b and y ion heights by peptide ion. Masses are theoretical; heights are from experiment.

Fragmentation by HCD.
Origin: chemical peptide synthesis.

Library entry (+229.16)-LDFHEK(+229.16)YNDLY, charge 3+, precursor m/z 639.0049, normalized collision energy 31
182.081 12 y1
295.165 4 y2
343.254 4 b1
371.708 31 b4^2+
436.229 23 b5^2+
458.281 100 b2
605.350 58 b3
614.858 38 b6^2+
655.833 8 y8^2+
696.390 12 b7^2+
729.367 12 y9^2+
742.409 12 b4
753.411 15 b8^2+
810.925 77 b9^2+
867.467 8 b10^2+
871.451 8 b5
1044.556 15 y6
1173.599 15 y7

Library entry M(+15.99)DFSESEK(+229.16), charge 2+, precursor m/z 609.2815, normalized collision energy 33
263.070 86 b2
376.276 39 y1
404.716 1 y5^2+
410.138 69 b3
478.250 3 y6^2+
497.170 10 b4
505.318 32 y2
592.350 100 y3
626.213 3 b5
721.393 50 y4
808.425 99 y5
955.493 29 y6
1070.520 8 y7

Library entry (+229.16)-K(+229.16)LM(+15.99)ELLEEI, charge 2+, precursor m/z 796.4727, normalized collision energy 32
132.102 6 y1
261.145 4 y2
390.187 2 y3
488.799 23 b4^2+
503.271 2 y4
545.341 56 b5^2+
587.428 5 b1
601.883 56 b6^2+
666.404 87 b7^2+
700.512 4 b2
730.925 100 b8^2+
847.548 2 b3
976.590 4 b4
1089.674 7 b5
1202.758 8 b6
1331.801 3 b7

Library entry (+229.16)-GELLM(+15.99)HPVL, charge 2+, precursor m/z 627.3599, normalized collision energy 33
231.170 11 y2
287.192 2 b1
328.223 100 y3
416.234 9 b2
463.752 65 b6^2+
465.282 11 y4
512.278 19 b7^2+
529.318 23 b3
561.813 50 b8^2+
612.317 1 y5
642.402 50 b4
789.438 79 b5
926.497 46 b6

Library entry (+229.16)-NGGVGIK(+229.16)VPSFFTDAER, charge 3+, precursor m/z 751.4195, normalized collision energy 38
175.119 54 y1
304.162 3 y2
344.213 16 b1
375.199 84 y3
401.235 6 b2
458.256 11 b3
490.226 5 y4
542.848 100 b7^2+
557.324 14 b4
591.273 4 y5
592.382 85 b8^2+
614.346 17 b5
684.424 14 b10^2+
727.430 13 b6
738.342 6 y6
757.958 15 b11^2+
763.414 9 y11^2+
819.956 2 y12^2+
831.493 7 b12^2+
848.467 7 y13^2+
882.016 2 b13^2+
885.410 5 y7
939.530 31 b14^2+
955.023 7 y16^2+
972.442 5 y8
975.048 3 b15^2+
1039.570 10 b16^2+
1069.495 49 y9
1084.688 4 b7
1168.563 8 y10
1183.756 3 b8

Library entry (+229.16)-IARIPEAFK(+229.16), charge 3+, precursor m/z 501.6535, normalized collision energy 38
262.176 2 y2^2+
285.700 86 b3^2+
342.242 6 b4^2+
343.254 20 b1
376.276 100 y1
390.768 3 b5^2+
410.742 22 y5^2+
414.291 15 b2
455.290 30 b6^2+
467.284 2 y6^2+
490.808 9 b7^2+
523.344 43 y2
545.335 2 y7^2+
564.342 7 b8^2+
570.393 6 b3
580.853 13 y8^2+
683.477 1 b4
723.424 17 y4
820.477 33 y5
909.572 3 b6
933.561 4 y6
980.609 2 b7
1127.677 1 b8

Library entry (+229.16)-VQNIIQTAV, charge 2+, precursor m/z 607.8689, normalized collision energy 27
118.086 4 y1
189.123 15 y2
290.171 14 y3
418.230 9 y4
457.297 3 b2
531.314 4 y5
571.340 27 b3
684.424 100 b4
797.508 96 b5
925.567 30 b6
1026.615 7 b7

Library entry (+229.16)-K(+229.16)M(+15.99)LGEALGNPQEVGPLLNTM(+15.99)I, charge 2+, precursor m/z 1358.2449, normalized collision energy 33
279.137 27 y2
380.185 24 y3
494.228 31 y4
587.428 21 b1
607.312 20 y5
807.458 22 b11^2+
817.449 49 y7
871.979 100 b12^2+
874.470 75 y8
921.513 96 b13^2+
950.024 79 b14^2+
973.539 14 y9
1033.612 24 b5
1055.093 39 b16^2+
1104.649 26 b6
1111.635 16 b17^2+
1168.656 18 b18^2+
1217.733 37 b7
1274.754 13 b8
1327.693 21 y12
1388.797 100 b9
1613.909 15 b11
1742.951 16 b12